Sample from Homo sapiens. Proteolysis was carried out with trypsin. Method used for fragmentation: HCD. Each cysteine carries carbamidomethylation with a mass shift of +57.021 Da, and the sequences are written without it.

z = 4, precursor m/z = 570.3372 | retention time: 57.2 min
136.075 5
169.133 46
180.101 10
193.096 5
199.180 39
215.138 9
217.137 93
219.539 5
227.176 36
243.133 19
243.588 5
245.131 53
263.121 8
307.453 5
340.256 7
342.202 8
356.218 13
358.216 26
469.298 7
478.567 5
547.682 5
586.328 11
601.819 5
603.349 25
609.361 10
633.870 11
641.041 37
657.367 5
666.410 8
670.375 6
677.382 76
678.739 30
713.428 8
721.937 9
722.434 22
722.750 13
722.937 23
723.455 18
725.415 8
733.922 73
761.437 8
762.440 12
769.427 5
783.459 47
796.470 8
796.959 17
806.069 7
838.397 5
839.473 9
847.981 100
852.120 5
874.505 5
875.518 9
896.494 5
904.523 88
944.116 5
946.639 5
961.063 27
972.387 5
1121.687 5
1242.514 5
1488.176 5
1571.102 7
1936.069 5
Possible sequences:
1. LMLLLEVISGERLPKPERGK [confident, 99%]
Molecular formula: C102H180N28O28S; Precursor mass error: -2.0 ppm; Backbone bonds with an ion: 9 of 19; Protein: Alpha-actinin-4 (ACTN4, O43707); Order taken from the database: L1-M2, G10-K15, P16-K20
Peak annotations:
m/z 199.180: int LL-CO
m/z 215.138: int LE-CO
m/z 217.137: a2
m/z 227.176: int LL
m/z 243.133: int LE
m/z 245.131: b2
m/z 340.256: int LLL
m/z 342.202: int LEV
m/z 356.218: int LLE
m/z 358.216: b3
m/z 469.298: int LLLE
m/z 586.328: y5
m/z 603.349: y16 3+
m/z 633.870: y11 2+
m/z 641.041: y17 3+
m/z 677.382: y12 2+
m/z 678.739: y18 3+
m/z 713.428: b6
m/z 733.922: y13 2+
m/z 783.459: y14 2+
m/z 839.473: y15-NH3 2+
m/z 847.981: y15 2+
m/z 904.523: y16 2+
m/z 961.063: y17 2+